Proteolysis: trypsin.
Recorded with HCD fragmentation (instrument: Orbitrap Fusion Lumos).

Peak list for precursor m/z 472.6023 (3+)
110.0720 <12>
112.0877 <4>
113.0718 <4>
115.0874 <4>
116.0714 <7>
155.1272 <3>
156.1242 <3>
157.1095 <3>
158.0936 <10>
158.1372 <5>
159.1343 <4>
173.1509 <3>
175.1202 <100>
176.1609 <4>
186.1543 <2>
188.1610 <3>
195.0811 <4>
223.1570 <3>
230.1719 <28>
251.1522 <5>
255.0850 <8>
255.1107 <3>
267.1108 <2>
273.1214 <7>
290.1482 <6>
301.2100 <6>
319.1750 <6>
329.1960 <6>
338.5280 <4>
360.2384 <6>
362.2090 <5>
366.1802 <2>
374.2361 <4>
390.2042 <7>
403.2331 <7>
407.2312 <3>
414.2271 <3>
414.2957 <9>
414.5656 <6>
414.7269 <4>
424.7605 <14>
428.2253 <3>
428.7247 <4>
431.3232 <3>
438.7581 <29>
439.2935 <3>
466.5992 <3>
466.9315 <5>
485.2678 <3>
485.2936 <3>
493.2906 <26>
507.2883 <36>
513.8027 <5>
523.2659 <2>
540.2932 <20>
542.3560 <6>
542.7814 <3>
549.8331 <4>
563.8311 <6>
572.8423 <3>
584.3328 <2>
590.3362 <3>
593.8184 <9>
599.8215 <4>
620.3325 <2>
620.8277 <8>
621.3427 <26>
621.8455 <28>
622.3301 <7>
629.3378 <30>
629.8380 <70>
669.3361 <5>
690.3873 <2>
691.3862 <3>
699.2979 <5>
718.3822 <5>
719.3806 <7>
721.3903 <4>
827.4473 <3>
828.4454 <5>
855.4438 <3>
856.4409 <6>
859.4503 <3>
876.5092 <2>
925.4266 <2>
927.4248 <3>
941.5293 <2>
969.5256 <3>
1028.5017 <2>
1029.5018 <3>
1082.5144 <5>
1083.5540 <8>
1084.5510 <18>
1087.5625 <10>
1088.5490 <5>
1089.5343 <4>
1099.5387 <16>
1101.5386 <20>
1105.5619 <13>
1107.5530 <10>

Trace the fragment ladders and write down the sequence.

In neutral form, the 3+ precursor at m/z 472.6023 has a mass of 1414.785 Da.

y series | from C-terminus | start H2O + H+ (19.018):
y1 175.1202: +156.1024 = R
y2 290.1482: +115.0280 = D
y3 403.2331: +113.0849 = L/I
y4 540.2932: +137.0601 = H
y5 669.3361: +129.0429 = E
End of the y ladder to MH+: 746.46 = a gap that fits C(+57.02) + K(+229.16), after taking off the terminal +229.16 (order open)

Series: b; read from: N-terminus; start: a proton (1.007):
b1 390.2042: +389.1969 = C(+57.02) with the terminal +229.16
b3 876.5092: +486.3050 = a gap that fits E + K(+229.16) (order open)

The complement of y 669.3361 lies 357.26 from b 390.2042: K(+229.16)

The peptide comes out as [TMT6plex]-C[Carbamidomethyl]K[TMT6plex]EHLDR, calculated mass 1414.776 Da. The steps do not tell L from I, so the letters chosen there are not shown by the ladders.

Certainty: 99%
Identified fragments: 175.1202 y1 | 507.2883 b4++ | 438.7581 b3++ | 621.8455 b6++ isotope | 230.1719 intact tag | 621.3427 b6++ | 540.2932 y4 | 110.0720 H immonium | 158.0936 y1-NH3 | 273.1214 y2-NH3 | 390.2042 b1 | 403.2331 y3 | 290.1482 y2 | 563.8311 b5++ | 669.3361 y5 | 362.2090 a1 | 466.9315 precursor-NH3+++ | 513.8027 y6++ | 374.2361 b2++ | 112.0877 R-NH3 immonium | 466.5992 precursor-H2O+++ | 157.1095 y1-H2O | 876.5092 b3 | 366.1802 int HLD | 523.2659 y4-NH3